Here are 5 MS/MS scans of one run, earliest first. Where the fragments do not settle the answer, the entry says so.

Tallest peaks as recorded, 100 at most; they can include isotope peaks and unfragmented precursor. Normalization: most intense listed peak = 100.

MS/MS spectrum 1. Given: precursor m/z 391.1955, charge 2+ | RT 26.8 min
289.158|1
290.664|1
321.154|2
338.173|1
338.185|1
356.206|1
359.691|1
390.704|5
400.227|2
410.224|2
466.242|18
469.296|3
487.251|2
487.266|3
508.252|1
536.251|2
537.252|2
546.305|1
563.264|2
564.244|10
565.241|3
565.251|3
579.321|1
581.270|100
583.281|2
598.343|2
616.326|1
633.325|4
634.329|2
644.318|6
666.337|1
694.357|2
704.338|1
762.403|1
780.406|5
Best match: no peptide assigned

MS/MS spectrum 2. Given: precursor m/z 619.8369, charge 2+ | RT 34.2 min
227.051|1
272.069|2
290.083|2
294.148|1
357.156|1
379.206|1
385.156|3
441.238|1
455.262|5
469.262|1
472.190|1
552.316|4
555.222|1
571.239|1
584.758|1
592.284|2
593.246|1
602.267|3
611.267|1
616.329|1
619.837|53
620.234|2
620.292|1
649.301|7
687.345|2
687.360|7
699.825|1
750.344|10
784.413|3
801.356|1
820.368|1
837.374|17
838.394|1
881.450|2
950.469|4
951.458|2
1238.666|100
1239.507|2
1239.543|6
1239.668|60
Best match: SRPQFAPPPGGK (0.85); something unlisted (0.15)
Fragment assignments: prec 1238.666; prec 13C 1239.668; prec 2+ 619.837; b6 687.360; y5 455.262; y6 552.316; b7 784.413; b8 881.450; b5 616.329; b8 2+ 441.238; b4 469.262

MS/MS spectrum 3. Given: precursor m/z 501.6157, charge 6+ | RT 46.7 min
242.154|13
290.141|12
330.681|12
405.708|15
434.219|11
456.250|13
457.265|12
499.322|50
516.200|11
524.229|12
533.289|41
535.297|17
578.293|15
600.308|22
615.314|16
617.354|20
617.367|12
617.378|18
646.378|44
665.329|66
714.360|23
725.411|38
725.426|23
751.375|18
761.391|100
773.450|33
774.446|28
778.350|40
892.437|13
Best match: no peptide assigned

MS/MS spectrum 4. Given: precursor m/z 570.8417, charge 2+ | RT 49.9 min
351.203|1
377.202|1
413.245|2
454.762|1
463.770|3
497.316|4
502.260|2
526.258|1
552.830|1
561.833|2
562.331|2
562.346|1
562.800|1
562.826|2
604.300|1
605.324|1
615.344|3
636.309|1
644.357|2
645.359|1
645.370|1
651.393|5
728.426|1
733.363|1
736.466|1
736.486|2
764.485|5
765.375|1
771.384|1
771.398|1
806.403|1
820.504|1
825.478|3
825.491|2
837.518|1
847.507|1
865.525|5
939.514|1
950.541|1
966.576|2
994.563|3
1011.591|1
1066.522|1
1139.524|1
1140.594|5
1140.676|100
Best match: RVQLPGLTEK (0.85); something unlisted (0.15)
Fragment assignments: prec 1140.676; b8 865.525; b7 764.485; b6 651.393; b4 497.316; b9 994.563; prec-NH3 2+ 562.331; a7 736.486; y9-H2O 966.576; prec-H2O 2+ 561.833; y6 644.357; y3 377.202; y6 13C 645.359; b8-H2O 847.507
Probable co-eluting peptide: TDTPILETPR [z=2] - y4 502.260; y5 615.344; y6 728.426; y7 825.478

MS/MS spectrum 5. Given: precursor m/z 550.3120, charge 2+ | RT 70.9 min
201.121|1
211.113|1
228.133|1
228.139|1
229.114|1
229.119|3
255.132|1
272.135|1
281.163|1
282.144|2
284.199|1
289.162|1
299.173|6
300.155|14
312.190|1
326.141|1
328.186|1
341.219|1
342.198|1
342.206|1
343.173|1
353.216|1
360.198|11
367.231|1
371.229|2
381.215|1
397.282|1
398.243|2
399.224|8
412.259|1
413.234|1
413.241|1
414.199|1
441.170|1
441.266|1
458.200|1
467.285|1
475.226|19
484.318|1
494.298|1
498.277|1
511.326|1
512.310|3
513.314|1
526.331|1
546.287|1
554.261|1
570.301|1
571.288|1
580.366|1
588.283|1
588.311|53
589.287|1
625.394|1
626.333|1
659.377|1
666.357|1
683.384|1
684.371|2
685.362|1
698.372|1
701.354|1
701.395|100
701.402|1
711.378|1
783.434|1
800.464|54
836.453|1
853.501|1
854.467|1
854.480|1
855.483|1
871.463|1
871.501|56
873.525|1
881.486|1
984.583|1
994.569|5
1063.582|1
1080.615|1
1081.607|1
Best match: EVAVLDAVQR (0.65); EVAVDLAVQR (0.10); something unlisted (0.25)
The peaks leave doubt about the order of one residue pair.
Fragment assignments under the best match: y6 701.395; y8 871.501; y7 800.464; y5 588.311; b3 300.155; b4 399.224; b5 512.310; b2 229.119; y6-NH3 684.371; a4 371.229; b3-H2O 282.144; b4-H2O 381.215; y5-NH3 571.288; internal-AVL 284.199; y5-H2O 570.301; y7-NH3 783.434; y6-H2O 2+ 342.198; y8-NH3 854.480; b5-H2O 494.298; a2 201.121; internal-VLD 328.186; y6-H2O 683.384; internal-DAVQ 414.199; y8-NH3 13C 855.483; b5 13C 513.314; b7 698.372
Probable co-eluting peptide: NLAVLLDANR [z=2] - b2 228.133; y2 289.162; b3 299.173; y3 360.198; b4 398.243; y4 475.226; b5 511.326; y9 984.583

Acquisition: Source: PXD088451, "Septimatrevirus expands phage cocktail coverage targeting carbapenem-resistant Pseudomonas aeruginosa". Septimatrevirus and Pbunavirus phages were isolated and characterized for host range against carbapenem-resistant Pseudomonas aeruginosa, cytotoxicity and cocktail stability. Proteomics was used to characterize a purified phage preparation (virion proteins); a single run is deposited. For digestion, trypsin was used. Data were collected on timsTOF HT.